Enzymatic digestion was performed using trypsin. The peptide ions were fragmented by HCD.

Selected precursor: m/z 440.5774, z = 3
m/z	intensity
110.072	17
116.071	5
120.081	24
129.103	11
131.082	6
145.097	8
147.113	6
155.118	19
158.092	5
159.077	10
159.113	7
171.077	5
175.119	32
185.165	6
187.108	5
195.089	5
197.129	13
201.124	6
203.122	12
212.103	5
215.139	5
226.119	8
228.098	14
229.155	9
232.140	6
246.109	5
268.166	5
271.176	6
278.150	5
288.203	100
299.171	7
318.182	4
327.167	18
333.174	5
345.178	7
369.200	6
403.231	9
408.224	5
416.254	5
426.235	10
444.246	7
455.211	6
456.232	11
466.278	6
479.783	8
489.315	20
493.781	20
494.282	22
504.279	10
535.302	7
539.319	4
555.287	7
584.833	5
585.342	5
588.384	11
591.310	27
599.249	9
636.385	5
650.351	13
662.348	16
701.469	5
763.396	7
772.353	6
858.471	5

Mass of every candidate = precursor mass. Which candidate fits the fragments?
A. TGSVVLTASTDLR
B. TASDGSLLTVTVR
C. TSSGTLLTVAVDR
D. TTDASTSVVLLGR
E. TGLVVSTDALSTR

TGSVVLTASTDLR, labeled A. b and y ions matched in the spectrum: 11 for A, 1 for B, 1 for C, 3 for D and 4 for E.

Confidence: 0.99
What each peak is:
y1+: 175.119
y2+: 288.203
y3+: 403.231
y4+: 504.279
y5+: 591.310
y6+: 662.348
y7+: 763.396
b2+: 159.077
b3+: 246.109
b4+: 345.178
b5+: 444.246
y1-NH3+: 158.092
y2-NH3+: 271.176
y8-H2O+: 858.471
b3-H2O+: 228.098
b4-H2O+: 327.167
b5-H2O+: 426.235
b6-H2O+: 539.319
a2+: 131.082
a5+: 416.254
int. SV-CO: 159.113
int. SV: 187.108
int. LT-H2O: 197.129
int. LT: 215.139